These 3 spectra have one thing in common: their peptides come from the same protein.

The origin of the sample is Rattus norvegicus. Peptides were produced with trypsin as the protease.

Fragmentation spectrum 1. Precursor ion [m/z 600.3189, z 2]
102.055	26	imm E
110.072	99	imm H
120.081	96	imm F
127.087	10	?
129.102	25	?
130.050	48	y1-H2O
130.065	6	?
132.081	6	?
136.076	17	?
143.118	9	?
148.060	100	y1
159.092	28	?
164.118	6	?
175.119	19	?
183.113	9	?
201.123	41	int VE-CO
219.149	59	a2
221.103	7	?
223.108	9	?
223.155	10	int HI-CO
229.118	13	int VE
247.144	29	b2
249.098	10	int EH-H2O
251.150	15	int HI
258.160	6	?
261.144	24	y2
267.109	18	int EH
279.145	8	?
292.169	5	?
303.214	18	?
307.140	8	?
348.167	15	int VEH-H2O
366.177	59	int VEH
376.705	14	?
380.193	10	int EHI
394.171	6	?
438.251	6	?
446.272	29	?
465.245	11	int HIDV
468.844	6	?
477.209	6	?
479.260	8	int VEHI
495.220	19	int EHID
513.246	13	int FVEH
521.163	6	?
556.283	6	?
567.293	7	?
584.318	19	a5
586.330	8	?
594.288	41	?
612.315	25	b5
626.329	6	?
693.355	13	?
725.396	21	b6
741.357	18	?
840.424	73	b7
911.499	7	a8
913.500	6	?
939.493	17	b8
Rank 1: VFVEHIDVLE, firm, 99%

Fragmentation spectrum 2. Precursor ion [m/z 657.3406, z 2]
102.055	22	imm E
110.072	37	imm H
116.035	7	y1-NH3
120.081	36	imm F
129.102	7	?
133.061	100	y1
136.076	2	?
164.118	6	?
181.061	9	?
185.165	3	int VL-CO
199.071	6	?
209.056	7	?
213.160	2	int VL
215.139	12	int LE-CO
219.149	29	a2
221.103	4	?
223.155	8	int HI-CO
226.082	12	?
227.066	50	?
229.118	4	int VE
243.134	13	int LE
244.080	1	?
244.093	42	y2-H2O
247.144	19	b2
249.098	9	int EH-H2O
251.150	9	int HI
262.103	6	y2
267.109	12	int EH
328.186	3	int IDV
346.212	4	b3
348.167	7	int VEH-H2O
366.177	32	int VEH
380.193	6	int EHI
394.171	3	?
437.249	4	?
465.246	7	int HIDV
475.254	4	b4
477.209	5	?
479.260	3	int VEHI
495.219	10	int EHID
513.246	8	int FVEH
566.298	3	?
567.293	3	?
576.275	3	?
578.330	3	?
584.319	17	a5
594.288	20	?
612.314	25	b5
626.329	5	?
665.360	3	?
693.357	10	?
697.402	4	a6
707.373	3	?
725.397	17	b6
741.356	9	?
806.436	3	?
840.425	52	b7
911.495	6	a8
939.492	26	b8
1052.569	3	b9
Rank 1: VFVEHIDVLEN, firm, 99%

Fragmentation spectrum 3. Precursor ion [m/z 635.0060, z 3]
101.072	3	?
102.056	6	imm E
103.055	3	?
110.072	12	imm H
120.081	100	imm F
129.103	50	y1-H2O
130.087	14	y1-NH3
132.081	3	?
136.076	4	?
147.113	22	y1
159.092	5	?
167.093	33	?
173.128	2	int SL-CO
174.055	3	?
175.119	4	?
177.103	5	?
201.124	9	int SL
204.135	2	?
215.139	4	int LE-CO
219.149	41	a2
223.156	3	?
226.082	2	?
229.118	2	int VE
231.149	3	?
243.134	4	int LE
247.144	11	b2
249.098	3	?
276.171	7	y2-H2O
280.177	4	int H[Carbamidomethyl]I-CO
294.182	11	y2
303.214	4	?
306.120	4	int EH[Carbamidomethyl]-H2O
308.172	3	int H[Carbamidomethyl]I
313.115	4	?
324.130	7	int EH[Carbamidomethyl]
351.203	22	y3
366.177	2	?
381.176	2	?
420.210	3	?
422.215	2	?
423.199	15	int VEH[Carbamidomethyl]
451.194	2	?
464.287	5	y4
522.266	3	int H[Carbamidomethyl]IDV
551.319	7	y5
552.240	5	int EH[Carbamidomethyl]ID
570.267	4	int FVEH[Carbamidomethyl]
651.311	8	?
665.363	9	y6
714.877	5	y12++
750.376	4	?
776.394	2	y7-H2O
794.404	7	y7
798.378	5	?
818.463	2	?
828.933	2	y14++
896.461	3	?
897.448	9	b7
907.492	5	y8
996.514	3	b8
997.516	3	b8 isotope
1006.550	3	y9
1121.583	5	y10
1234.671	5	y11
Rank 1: VFVEH[Carbamidomethyl]IDVLENSLGFK, good, 90%

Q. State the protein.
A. Lipocalin/cytosolic fatty-acid binding domain-containing protein (Mup4-ps5, M0R620).

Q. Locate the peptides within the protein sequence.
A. VFVEHIDVLE (58-67), VFVEHIDVLEN (58-68), VFVEHIDVLENSLGFK (58-73).

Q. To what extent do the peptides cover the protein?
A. Sequence coverage is 9% (16 of 178 residues).